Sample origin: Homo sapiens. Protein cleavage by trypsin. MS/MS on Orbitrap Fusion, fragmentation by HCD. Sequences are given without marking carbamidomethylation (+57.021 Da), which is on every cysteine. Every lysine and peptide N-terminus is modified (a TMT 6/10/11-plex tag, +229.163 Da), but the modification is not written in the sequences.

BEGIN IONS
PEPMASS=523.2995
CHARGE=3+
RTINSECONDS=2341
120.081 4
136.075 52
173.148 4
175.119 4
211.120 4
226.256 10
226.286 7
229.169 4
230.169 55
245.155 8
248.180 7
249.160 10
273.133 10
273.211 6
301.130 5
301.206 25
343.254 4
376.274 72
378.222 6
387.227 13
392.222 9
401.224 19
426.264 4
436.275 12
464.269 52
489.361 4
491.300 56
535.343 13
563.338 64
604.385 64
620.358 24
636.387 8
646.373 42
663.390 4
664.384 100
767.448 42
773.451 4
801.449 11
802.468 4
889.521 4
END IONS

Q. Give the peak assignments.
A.
y1 +K	376.274
y2 +D	491.300
y3 +L	604.385
y4 +Y	767.448
b1 +A	301.206
b2 +Y	464.269
b3 +V	563.338
b4 +T	664.384
b5 +H	801.449
b5++	401.224
b4-H2O	646.373
b5-H2O++	392.222
a1	273.211
a2	436.275
a3	535.343
a4	636.387
a5	773.451
int. HY-CO	273.133
int. HY	301.130
Imm-Y	136.075
intact tag	230.169

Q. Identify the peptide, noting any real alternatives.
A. AYVTHYLDK
Match probability: 0.99

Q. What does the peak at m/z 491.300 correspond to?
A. The ion at m/z 491.300 is y2, corresponding to the last 2 residues (DK), charge 1+.

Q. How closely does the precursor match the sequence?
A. The deviation from the calculated m/z of 523.3010 is -2.9 ppm.

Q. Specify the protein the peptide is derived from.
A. WASH complex subunit 4 (WASHC4, Q2M389), residues 727 to 735.